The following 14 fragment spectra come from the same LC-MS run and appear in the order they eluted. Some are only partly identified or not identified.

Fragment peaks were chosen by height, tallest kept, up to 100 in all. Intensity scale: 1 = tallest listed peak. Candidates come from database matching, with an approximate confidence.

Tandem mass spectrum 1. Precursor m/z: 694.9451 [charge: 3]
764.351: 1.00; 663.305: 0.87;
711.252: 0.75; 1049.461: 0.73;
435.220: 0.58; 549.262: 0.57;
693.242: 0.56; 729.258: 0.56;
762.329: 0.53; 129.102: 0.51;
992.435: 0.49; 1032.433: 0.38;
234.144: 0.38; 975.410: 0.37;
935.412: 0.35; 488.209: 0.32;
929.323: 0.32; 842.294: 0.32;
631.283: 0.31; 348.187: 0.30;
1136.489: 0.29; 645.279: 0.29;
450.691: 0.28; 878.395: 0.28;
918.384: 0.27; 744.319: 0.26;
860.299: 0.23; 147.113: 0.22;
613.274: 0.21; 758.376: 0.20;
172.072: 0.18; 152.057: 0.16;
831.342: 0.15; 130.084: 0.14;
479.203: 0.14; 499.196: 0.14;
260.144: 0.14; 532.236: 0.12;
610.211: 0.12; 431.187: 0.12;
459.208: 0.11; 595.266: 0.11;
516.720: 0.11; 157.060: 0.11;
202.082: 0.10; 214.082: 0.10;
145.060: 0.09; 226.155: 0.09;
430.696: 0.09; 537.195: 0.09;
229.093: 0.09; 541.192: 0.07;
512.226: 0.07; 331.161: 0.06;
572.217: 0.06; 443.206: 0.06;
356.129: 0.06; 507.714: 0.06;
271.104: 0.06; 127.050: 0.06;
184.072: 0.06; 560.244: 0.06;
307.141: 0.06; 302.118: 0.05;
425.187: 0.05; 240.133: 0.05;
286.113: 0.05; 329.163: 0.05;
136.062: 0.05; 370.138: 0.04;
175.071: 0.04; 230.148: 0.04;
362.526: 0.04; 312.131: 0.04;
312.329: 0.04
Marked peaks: 147.11 is y1, 234.14 is y2, 348.19 is y3, 435.22 is y4, 549.26 is y5, 663.31 is y6, 764.35 is y7, 878.40 is y8, 935.41 is y9, 992.44 is y10, 1049.46 is y11, 1136.49 is y12, 260.14 is b2, 729.26 is b7, 860.30 is b8, 129.10 is y1-H2O, 130.08 is y1-NH3, 331.16 is y3-NH3, 532.24 is y5-NH3, 430.70 is y8-H2O++, 431.19 is y8-NH3++, 918.38 is y9-NH3, 459.21 is y9-H2O++, 975.41 is y10-NH3, 488.21 is y10-NH3++, 1032.43 is y11-NH3, 516.72 is y11-NH3++, 329.16 is b3-H3PO4, 443.21 is b5-H3PO4, 610.21 is b6-H2O, 631.28 is b7-H3PO4, 711.25 is b7-H2O, 356.13 is b7-H2O++, 762.33 is b8-H3PO4, 842.29 is b8-H2O, 929.32 is b9-H2O, 425.19 is b9-H3PO4++, 537.20 is b11-H2O++, 127.05 is int(GS-H2O), 145.06 is int(GS), 157.06 is int(SS-H2O), 172.07 is int(GN), 175.07 is int(SS), 184.07 is int(NS-H2O), 202.08 is int(NS), 229.09 is int(NN), 286.11 is int(GGGN)
Proposed peptide: KMS[Phospho]GGSTMSSGGGNTNNSNSK - 0.90; else KMSGGS[Phospho]TMSSGGGNTNNSNSK - 0.05
Precursor mass error: -0.4 ppm; Backbone bonds with an ion: 15 of 20

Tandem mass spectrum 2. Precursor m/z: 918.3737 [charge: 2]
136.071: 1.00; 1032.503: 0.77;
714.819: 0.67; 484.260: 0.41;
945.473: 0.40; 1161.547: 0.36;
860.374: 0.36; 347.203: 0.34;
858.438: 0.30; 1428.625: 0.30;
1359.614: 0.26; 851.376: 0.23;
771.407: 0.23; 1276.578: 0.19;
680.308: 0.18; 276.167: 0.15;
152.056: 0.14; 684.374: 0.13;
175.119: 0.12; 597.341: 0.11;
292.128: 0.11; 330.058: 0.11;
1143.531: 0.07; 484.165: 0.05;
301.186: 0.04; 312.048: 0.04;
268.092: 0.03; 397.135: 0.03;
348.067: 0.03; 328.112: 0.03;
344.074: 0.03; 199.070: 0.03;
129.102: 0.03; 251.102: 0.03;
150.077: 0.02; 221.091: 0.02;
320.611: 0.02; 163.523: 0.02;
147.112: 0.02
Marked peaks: 175.12 is y1, 276.17 is y2, 347.20 is y3, 484.26 is y4, 597.34 is y5, 684.37 is y6, 771.41 is y7, 858.44 is y8, 945.47 is y9, 1032.50 is y10, 1161.55 is y11, 1276.58 is y12, 292.13 is b3, 1143.53 is y11-H2O, 1359.61 is y13-H3PO4, 680.31 is y13-H3PO4++, 221.09 is int(GY), 251.10 is int(YS)
Proposed peptide: AGYST[Phospho]DESSSSSLHATR - 0.90; else AGYS[Phospho]TDESSSSSLHATR - 0.05
Precursor mass error: -2.3 ppm; Backbone bonds with an ion: 13 of 16

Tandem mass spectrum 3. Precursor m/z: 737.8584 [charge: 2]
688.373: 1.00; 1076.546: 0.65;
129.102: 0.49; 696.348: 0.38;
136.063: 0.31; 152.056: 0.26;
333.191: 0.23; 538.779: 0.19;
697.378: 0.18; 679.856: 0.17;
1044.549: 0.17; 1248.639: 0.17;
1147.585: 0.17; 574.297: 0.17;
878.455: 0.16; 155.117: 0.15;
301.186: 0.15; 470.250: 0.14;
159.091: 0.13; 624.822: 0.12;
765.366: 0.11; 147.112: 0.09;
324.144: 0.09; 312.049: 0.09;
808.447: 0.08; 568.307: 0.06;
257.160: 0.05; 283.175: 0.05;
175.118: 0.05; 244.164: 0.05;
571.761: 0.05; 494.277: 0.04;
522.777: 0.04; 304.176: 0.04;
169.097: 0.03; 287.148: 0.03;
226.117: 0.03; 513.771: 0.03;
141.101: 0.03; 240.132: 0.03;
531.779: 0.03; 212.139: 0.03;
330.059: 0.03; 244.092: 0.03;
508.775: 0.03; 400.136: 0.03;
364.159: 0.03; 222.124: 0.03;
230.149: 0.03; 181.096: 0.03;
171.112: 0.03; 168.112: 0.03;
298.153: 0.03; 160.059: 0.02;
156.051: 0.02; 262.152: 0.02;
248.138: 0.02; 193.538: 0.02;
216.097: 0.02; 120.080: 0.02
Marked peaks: 147.11 is y1, 333.19 is y2, 470.25 is y3, 696.35 is y5, 230.15 is b2, 301.19 is b3, 571.76 is b10++, 129.10 is y1-H2O, 765.37 is y6-H3PO4, 878.46 is y7-H3PO4, 1076.55 is y9-H3PO4, 538.78 is y9-H3PO4++, 1147.59 is y10-H3PO4, 574.30 is y10-H3PO4++, 1248.64 is y11-H3PO4, 624.82 is y11-H3PO4++, 212.14 is b2-H2O, 283.18 is b3-H2O, 1044.55 is b10-H3PO4, 522.78 is b10-H3PO4++, 141.10 is int(AP-CO), 169.10 is int(AP), 324.14 is int(HW), 364.16 is int(PEH), 159.09 is W immonium
Proposed peptide: KTAPTLS[Phospho]PEHWK - 0.98
Precursor mass error: +0.4 ppm; Backbone bonds with an ion: 6 of 11

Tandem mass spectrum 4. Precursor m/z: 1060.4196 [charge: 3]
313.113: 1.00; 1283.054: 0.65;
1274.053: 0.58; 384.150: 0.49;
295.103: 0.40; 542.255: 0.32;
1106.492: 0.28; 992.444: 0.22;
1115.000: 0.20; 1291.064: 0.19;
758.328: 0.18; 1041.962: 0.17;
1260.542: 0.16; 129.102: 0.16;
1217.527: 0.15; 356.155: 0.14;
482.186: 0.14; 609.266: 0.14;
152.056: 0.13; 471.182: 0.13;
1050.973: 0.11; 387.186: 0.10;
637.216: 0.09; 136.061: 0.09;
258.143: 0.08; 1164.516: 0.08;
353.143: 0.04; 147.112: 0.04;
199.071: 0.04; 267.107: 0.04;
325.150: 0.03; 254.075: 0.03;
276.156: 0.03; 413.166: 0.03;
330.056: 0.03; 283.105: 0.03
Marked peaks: 147.11 is y1, 276.16 is y2, 542.26 is y4, 758.33 is y6, 1217.53 is y10, 609.27 is y10++, 199.07 is b2, 313.11 is b3, 384.15 is b4, 471.18 is b5, 129.10 is y1-H2O, 258.14 is y2-H2O, 387.19 is y3-H2O, 1050.97 is y18-H3PO4++, 295.10 is b3-H2O, 356.16 is a4, 267.11 is int(HE)
Proposed peptide: [Gln->pyro-Glu]-QSNASS[Phospho]DVEVEEKETS[Phospho]VSKEDTDHEEK - 0.40; else [Gln->pyro-Glu]-QSNASS[Phospho]DVEVEEKET[Phospho]SVSKEDTDHEEK - 0.35; else [Gln->pyro-Glu]-QSNASSDVEVEEKET[Phospho]S[Phospho]VSKEDTDHEEK - 0.05

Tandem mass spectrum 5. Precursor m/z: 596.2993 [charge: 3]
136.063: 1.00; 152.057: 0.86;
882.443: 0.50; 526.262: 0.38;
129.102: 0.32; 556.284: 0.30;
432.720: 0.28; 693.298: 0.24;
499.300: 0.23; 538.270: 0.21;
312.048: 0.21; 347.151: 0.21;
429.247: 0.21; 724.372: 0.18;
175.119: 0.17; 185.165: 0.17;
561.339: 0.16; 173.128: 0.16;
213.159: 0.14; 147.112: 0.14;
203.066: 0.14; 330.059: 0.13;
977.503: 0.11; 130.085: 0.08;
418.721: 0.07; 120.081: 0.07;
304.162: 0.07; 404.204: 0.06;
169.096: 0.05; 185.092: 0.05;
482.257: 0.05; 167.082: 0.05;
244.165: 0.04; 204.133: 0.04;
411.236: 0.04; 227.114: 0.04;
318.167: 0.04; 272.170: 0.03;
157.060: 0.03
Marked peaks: 147.11 is y1, 204.13 is y2, 429.25 is y4, 693.30 is y6, 347.15 is y6++, 556.28 is b6, 724.37 is b8, 882.44 is b10, 129.10 is y1-H2O, 130.09 is y1-NH3, 411.24 is y4-H2O, 538.27 is b6-H2O, 318.17 is b7-H2O++, 404.20 is b9-H2O++, 432.72 is b10-H2O++, 482.26 is b11-H2O++
Proposed peptide: RGAPSSPATGVLPS[Phospho]PQGK - 0.90
Precursor mass error: -0.8 ppm; Backbone bonds with an ion: 7 of 17

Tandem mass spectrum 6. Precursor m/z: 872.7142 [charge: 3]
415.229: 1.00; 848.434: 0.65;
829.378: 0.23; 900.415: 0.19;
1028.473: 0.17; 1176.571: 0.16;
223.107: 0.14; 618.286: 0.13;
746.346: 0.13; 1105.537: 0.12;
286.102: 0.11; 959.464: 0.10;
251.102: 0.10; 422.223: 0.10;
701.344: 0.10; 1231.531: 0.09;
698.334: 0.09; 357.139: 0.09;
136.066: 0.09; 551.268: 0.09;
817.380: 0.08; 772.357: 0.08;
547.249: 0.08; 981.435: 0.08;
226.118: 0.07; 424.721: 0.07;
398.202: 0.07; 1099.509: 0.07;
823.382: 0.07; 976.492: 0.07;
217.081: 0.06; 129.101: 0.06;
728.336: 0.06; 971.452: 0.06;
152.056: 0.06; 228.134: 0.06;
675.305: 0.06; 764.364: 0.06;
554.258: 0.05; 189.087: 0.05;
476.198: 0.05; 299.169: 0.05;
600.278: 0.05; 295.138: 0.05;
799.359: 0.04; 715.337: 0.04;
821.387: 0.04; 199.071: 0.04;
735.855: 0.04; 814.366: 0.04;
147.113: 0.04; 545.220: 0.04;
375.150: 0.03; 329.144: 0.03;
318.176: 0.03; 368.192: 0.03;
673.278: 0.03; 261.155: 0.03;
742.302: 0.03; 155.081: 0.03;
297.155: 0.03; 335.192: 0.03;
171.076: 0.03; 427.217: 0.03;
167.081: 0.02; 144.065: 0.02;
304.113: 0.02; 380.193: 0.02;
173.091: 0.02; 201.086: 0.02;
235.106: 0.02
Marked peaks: 147.11 is y1, 335.19 is y3, 422.22 is y4, 551.27 is y5, 848.43 is y8, 424.72 is y8++, 976.49 is y9, 1105.54 is y10, 1176.57 is y11, 701.34 is y13++, 217.08 is b2, 304.11 is b3, 375.15 is b4, 476.20 is b5, 129.10 is y1-H2O, 959.46 is y9-NH3, 735.86 is y14-H3PO4++, 764.36 is y15-H3PO4++, 821.39 is y16-H3PO4++, 199.07 is b2-H2O, 286.10 is b3-H2O, 357.14 is b4-H2O, 545.22 is b6-H2O, 673.28 is b7-H2O, 189.09 is a2, 297.16 is int(PQA), 329.14 is int(QAE), 427.22 is int(PSLE), 554.26 is int(PQAEQ)
Proposed peptide: DTSATSQSVNGS[Phospho]PQAEQPSLESTSK - 0.99
Precursor mass error: -1.1 ppm; Backbone bonds with an ion: 13 of 24

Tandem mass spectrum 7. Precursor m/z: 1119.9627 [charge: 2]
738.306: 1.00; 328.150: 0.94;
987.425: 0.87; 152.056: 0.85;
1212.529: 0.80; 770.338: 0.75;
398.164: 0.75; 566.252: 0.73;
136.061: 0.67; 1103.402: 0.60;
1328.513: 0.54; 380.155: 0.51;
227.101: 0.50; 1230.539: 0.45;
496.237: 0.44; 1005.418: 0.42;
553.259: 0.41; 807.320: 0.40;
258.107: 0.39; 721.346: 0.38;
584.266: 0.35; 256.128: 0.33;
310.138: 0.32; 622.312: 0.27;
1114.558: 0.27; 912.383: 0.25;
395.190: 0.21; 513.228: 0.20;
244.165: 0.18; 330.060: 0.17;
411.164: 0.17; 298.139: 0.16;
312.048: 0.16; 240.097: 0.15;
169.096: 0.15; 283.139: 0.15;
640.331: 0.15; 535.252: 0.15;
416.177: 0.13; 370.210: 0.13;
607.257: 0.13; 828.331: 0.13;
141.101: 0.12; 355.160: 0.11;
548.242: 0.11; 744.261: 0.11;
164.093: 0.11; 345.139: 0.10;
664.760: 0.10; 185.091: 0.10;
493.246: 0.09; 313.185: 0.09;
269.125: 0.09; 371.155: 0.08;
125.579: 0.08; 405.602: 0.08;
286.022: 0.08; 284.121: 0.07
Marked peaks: 244.17 is y2, 411.16 is y3, 738.31 is y6, 1103.40 is y9, 1328.51 is y11, 664.76 is y11++, 828.33 is y14++, 912.38 is y16++, 258.11 is b3, 416.18 is b5, 513.23 is b6, 584.27 is b7, 313.19 is y3-H3PO4, 640.33 is y6-H3PO4, 807.32 is y7-H3PO4, 1005.42 is y9-H3PO4, 1230.54 is y11-H3PO4, 240.10 is b3-H2O, 398.16 is b5-H2O, 566.25 is b7-H2O, 256.13 is int(ASP), 298.14 is int(APE), 310.14 is int(PET-H2O), 328.15 is int(PET), 395.19 is int(PAPE), 496.24 is int(PAPET), 553.26 is int(PETPQ)
Proposed peptide: EGAASPAPETPQPTS[Phospho]PETS[Phospho]PK - 0.95
Precursor mass error: -1.0 ppm; Backbone bonds with an ion: 9 of 20

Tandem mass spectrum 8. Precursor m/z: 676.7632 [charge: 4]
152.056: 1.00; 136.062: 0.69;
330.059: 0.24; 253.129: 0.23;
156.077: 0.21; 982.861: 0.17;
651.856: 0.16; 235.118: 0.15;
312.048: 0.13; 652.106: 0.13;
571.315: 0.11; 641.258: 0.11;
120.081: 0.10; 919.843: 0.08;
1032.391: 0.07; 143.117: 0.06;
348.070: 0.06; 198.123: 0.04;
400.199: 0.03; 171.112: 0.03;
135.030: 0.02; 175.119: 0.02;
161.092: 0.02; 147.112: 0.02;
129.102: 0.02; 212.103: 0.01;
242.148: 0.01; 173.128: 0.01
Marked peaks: nothing assigned
Proposed peptide: unassigned

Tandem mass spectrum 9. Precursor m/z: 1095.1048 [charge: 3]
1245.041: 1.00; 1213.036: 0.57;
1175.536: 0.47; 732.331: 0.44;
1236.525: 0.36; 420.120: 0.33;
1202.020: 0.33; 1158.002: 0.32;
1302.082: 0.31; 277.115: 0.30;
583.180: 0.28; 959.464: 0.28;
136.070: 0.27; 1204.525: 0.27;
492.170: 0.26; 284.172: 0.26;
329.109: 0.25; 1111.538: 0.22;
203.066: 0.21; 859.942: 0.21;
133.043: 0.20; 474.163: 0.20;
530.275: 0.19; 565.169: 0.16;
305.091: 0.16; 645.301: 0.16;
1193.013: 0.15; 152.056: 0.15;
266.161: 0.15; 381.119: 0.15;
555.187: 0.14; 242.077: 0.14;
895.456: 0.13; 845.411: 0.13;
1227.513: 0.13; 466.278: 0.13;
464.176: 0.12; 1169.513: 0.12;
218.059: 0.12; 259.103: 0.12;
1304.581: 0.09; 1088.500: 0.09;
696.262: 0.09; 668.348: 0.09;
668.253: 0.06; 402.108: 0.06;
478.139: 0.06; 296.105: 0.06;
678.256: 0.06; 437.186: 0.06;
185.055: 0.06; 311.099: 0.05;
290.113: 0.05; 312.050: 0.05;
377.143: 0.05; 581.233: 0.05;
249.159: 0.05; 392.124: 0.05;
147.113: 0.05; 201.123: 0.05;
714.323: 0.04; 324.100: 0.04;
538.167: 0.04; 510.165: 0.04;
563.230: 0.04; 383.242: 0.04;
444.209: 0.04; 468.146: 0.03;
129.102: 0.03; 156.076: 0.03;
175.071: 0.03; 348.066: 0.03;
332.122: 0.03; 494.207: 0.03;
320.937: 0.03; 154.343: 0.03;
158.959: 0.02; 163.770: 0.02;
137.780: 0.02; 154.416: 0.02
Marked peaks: 147.11 is y1, 284.17 is y2, 383.24 is y3, 530.28 is y4, 645.30 is y5, 732.33 is y6, 845.41 is y7, 959.46 is y8, 1088.50 is y9, 1175.54 is y10, 1304.58 is y11, 203.07 is b2, 420.12 is b4, 583.18 is b5, 696.26 is b6, 129.10 is y1-H2O, 266.16 is y2-H2O, 466.28 is y4-CH4SO, 714.32 is y6-H2O, 895.46 is y8-CH4SO, 1111.54 is y10-CH4SO, 1202.02 is y22-H3PO4++, 1302.08 is y24-H3PO4++, 185.06 is b2-H2O, 242.08 is b3-H2O, 402.11 is b4-H2O, 565.17 is b5-H2O, 678.26 is b6-H2O, 1227.51 is b23-H3PO4++, 175.07 is a2, 392.12 is a4, 555.19 is a5, 259.10 is int(GNS), 305.09 is int(SGC[Carbamidomethyl]), 381.12 is int(GC[Carbamidomethyl]Y), 437.19 is int(C[Carbamidomethyl]YI), 444.21 is int(SENL), 494.21 is int(GC[Carbamidomethyl]YI), 133.04 is C(cam) immonium
Proposed peptide: DSGC[Carbamidomethyl]YISS[Phospho]GNSDNGKEDLESENLSDM[Oxidation]VHK - 0.50; else DSGC[Carbamidomethyl]YISSGNS[Phospho]DNGKEDLESENLSDM[Oxidation]VHK - 0.40

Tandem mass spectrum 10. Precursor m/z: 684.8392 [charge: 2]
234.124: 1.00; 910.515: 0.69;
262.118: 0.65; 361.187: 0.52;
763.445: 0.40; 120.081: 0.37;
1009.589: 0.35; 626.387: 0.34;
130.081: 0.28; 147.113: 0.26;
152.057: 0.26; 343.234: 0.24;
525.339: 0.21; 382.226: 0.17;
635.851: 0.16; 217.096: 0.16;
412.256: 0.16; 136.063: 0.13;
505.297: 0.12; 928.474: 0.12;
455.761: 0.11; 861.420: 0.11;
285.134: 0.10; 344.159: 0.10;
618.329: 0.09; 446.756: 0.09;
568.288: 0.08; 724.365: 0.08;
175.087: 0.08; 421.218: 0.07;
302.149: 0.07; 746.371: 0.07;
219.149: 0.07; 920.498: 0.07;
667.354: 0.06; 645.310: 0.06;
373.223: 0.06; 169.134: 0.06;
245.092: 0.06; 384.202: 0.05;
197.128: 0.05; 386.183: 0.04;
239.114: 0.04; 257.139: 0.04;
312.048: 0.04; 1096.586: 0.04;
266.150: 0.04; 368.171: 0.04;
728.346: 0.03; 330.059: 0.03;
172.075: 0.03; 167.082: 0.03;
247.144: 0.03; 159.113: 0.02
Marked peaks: 147.11 is y1, 343.23 is y3, 724.37 is y6, 861.42 is y7, 262.12 is b2, 361.19 is b3, 645.31 is b5, 412.26 is y4-H3PO4, 525.34 is y5-H3PO4, 626.39 is y6-H3PO4, 763.45 is y7-H3PO4, 382.23 is y7-H3PO4++, 910.52 is y8-H3PO4, 455.76 is y8-H3PO4++, 1009.59 is y9-H3PO4, 505.30 is y9-H3PO4++, 245.09 is b2-NH3, 344.16 is b3-NH3, 728.35 is b6-H2O, 421.22 is b7-H2O++, 928.47 is b8-H3PO4, 234.12 is a2, 635.85 is precursor-H3PO4++, 169.13 is int(PV-CO), 197.13 is int(PV), 219.15 is int(FV-CO), 239.11 is int(HT), 247.14 is int(FV), 257.14 is int(FH-CO), 285.13 is int(FH), 368.17 is int(FHT-H2O), 384.20 is int(VFH), 386.18 is int(FHT), 120.08 is F immonium
Proposed peptide: NFVFHTLS[Phospho]PVK - 0.99
Precursor mass error: -0.0 ppm; Backbone bonds with an ion: 6 of 10

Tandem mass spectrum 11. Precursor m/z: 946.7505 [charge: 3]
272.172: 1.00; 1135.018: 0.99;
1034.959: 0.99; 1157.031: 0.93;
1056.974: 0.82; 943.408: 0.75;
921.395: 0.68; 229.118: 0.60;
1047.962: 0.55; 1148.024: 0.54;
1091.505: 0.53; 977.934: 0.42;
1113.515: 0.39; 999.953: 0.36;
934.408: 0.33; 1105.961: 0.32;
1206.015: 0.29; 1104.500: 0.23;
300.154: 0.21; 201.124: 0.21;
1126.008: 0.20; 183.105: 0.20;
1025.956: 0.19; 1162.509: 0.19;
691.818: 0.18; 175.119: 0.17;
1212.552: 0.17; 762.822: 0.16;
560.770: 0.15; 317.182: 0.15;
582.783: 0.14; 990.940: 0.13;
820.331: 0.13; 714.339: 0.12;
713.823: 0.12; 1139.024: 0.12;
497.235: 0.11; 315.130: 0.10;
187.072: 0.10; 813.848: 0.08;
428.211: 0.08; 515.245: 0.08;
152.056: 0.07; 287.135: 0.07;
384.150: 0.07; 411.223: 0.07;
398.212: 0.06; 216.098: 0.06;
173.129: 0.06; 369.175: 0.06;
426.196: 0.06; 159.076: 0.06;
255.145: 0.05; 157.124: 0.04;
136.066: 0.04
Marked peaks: 175.12 is y1, 272.17 is y2, 762.82 is y12++, 820.33 is y13++, 1105.96 is y18++, 1162.51 is y19++, 1206.02 is y20++, 229.12 is b2, 300.15 is b3, 428.21 is b4, 515.25 is b5, 255.15 is y2-NH3, 582.78 is y10-H3PO4++, 713.82 is y12-H3PO4++, 943.41 is y16-H3PO4++, 999.95 is y17-H3PO4++, 1056.97 is y18-H3PO4++, 1113.52 is y19-H3PO4++, 1157.03 is y20-H3PO4++, 497.24 is b5-H2O, 201.12 is a2, 159.08 is int(DA-CO), 187.07 is int(DA), 216.10 is int(QS), 287.14 is int(AQS), 315.13 is int(DAQ)
Proposed peptide: LDAQSLNLSQEDFDRYMSGQTS[Phospho]PR - 0.70; else LDAQSLNLSQEDFDRYMS[Phospho]GQTSPR - 0.20; else LDAQSLNLSQEDFDRYMSGQT[Phospho]SPR - 0.05

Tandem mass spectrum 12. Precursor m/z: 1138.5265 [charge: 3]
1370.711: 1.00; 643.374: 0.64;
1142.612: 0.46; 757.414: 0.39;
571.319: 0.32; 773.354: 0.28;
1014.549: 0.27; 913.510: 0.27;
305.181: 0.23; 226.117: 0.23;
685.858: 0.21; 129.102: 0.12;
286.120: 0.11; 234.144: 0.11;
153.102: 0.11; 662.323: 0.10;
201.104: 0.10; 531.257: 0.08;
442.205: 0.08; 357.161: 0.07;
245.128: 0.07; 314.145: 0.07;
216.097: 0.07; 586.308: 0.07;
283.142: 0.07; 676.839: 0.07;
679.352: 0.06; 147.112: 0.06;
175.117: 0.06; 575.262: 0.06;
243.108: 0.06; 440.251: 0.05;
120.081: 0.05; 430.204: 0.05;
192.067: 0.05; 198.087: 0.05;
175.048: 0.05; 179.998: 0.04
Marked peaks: 147.11 is y1, 234.14 is y2, 305.18 is y3, 643.37 is y6, 757.41 is y7, 913.51 is y9, 1014.55 is y10, 1142.61 is y12, 1370.71 is y14, 685.86 is y14++, 129.10 is y1-H2O, 442.21 is b5-H2O, 198.09 is int(NT-H2O), 216.10 is int(NT), 226.12 is int(QP), 243.11 is int(GGQ), 245.13 is int(PF), 286.12 is int(PMG), 314.15 is int(QAGG), 357.16 is int(QPM), 430.20 is int(PFGQ), 531.26 is int(PFSQA), 120.08 is F immonium
Proposed peptide: MGITGNTS[Phospho]PFGQPFSQAGGQPMGATGVNPQLASK - 0.65; else MGIT[Phospho]GNTSPFGQPFSQAGGQPMGATGVNPQLASK - 0.10; else MGITGNTSPFGQPFS[Phospho]QAGGQPMGATGVNPQLASK - 0.10; else MGITGNT[Phospho]SPFGQPFSQAGGQPMGATGVNPQLASK - 0.10

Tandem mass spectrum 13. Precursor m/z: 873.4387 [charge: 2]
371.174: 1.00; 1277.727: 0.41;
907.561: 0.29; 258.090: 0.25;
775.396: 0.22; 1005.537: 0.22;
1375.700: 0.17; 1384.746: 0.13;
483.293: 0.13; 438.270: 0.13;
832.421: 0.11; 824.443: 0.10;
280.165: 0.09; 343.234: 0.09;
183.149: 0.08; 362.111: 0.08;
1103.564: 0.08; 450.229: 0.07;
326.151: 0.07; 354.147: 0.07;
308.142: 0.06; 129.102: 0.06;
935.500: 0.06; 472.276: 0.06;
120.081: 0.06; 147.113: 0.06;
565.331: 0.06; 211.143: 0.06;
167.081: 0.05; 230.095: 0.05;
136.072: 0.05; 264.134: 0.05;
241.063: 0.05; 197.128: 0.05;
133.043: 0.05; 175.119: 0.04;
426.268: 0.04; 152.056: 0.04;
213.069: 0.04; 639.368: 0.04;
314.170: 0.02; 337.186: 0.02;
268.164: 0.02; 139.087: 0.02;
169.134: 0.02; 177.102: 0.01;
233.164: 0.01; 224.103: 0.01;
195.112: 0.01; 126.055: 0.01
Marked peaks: 147.11 is y1, 343.23 is y3, 1005.54 is y9, 1375.70 is y12, 258.09 is b2, 371.17 is b3, 129.10 is y1-H2O, 426.27 is y4-H3PO4, 483.29 is y5-H3PO4, 907.56 is y9-H3PO4, 1277.73 is y12-H3PO4, 639.37 is y12-H3PO4++, 133.04 is a1, 230.10 is a2, 824.44 is precursor-H3PO4++, 169.13 is int(PV-CO), 183.15 is int(PL-CO), 197.13 is int(PV), 211.14 is int(PL)
Proposed peptide: C[Carbamidomethyl]PLPC[Carbamidomethyl]IPTLIGT[Phospho]PVK - 0.99
Precursor mass error: -1.6 ppm; Backbone bonds with an ion: 5 of 14

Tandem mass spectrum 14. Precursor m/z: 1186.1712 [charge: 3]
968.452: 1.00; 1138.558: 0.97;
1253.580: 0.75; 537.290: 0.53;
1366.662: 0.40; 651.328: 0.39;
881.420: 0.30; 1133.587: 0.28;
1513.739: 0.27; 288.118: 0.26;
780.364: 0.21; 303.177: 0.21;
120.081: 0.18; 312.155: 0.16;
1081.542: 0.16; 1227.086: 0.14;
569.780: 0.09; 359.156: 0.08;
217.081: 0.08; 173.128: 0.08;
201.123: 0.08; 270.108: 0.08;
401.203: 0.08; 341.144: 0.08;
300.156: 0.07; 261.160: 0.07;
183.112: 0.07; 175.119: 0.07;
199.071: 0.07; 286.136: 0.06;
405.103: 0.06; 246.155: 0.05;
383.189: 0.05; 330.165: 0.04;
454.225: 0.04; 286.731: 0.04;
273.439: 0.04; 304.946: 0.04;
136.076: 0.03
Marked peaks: 175.12 is y1, 246.16 is y2, 303.18 is y3, 537.29 is y5, 651.33 is y6, 780.36 is y7, 881.42 is y8, 968.45 is y9, 1081.54 is y10, 1138.56 is y11, 569.78 is y11++, 1253.58 is y12, 1366.66 is y13, 1513.74 is y14, 201.12 is b2, 330.17 is b3, 401.20 is b4, 183.11 is b2-H2O, 312.16 is b3-H2O, 383.19 is b4-H2O, 454.23 is b5-H2O, 173.13 is a2, 199.07 is int(SE-H2O), 217.08 is int(SE), 261.16 is int(LF), 270.11 is int(SEA-H2O), 288.12 is int(SEA), 300.16 is int(EGL), 341.14 is int(ENP), 359.16 is int(SEAA), 120.08 is F immonium
Proposed peptide: LSEAAC[Carbamidomethyl]EDEDSAS[Phospho]EGLGELFLDGLSTENPHGAR - 0.50; else LSEAAC[Carbamidomethyl]EDEDS[Phospho]ASEGLGELFLDGLSTENPHGAR - 0.50

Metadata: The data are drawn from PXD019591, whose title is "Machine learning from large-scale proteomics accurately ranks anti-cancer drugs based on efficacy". This sample is of Homo sapiens origin. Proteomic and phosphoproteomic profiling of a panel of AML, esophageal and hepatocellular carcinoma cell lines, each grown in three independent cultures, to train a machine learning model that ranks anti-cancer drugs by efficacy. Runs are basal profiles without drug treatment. Sample details: material: cancer cell line. The protease here was trypsin. The instrument in this experiment was Q Exactive Plus.